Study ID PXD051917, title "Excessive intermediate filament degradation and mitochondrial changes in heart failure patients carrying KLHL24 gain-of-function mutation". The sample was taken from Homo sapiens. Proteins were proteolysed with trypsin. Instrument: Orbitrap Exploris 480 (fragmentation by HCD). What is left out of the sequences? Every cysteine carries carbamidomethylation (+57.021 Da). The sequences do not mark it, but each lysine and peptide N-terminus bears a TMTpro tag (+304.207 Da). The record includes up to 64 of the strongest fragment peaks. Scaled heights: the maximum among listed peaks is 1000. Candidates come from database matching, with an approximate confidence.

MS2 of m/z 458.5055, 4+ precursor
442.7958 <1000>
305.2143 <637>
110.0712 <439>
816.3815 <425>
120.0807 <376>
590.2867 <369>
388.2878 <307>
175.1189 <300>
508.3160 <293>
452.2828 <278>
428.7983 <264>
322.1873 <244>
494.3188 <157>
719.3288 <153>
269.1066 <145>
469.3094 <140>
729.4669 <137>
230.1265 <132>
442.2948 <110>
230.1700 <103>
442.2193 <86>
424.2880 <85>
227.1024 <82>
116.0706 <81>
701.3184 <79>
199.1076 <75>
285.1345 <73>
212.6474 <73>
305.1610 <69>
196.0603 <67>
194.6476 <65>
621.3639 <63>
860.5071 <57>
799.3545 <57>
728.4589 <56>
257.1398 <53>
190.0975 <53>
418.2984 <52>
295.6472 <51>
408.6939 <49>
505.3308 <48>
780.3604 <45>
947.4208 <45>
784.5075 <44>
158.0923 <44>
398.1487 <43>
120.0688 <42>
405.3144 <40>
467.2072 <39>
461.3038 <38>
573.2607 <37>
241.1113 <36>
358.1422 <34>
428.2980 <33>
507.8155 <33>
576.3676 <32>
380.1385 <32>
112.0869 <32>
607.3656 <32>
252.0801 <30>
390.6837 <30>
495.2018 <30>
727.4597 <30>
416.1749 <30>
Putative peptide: FKMPEMHFR (very high, 99%)
Elemental formula: C72[13C]14H133N17[15N]4O18S2 | Calculated monoisotopic mass: 1829.9930 Da | Precursor mass error: -0.1 ppm | Intensity explained: 73% | Bond coverage: 8 of 8 | Precursor neutral mass: 1829.993 Da
Peak assignments:
m/z 175.1189: y1
m/z 322.1873: y2
m/z 230.1265: y3^2+
m/z 590.2867: y4
m/z 295.6472: y4^2+
m/z 719.3288: y5
m/z 816.3815: y6
m/z 408.6939: y6^2+
m/z 947.4208: y7
m/z 452.2828: b1
m/z 442.7958: b2^2+
m/z 508.3160: b3^2+
m/z 621.3639: b5^2+
m/z 158.0923: y1-NH3
m/z 305.1610: y2-NH3
m/z 442.2193: y3-NH3
m/z 573.2607: y4-NH3
m/z 701.3184: y5-H2O
m/z 799.3545: y6-NH3
m/z 424.2880: a1
m/z 199.1076: PE-CO internal
m/z 227.1024: PE internal
m/z 241.1113: MH-CO internal
m/z 257.1398: HF-CO internal
m/z 269.1066: MH internal
m/z 285.1345: HF internal
m/z 358.1422: MPE internal
m/z 380.1385: EMH-H2O internal
m/z 398.1487: EMH internal
m/z 416.1749: MHF internal
m/z 495.2018: PEMH internal
m/z 110.0712: immonium H
m/z 112.0869: immonium R-NH3
m/z 120.0807: immonium F
m/z 305.2143: whole tag